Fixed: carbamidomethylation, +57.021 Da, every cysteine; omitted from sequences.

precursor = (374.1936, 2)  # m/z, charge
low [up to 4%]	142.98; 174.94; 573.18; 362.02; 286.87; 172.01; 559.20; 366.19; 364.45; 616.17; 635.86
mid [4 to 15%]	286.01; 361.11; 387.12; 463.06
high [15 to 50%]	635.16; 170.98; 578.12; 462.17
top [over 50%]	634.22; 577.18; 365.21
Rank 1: unidentified
Observed mass: 746.373 Da

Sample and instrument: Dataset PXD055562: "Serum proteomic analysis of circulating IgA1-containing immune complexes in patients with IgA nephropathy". Origin (species): Homo sapiens. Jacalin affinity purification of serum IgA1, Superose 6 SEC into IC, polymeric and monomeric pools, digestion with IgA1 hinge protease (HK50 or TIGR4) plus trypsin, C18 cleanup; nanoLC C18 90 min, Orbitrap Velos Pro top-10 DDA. Protein digestion was performed with trypsin. The spectra were recorded on LTQ Orbitrap Velos. Fragment tolerance: 0.5 m/z.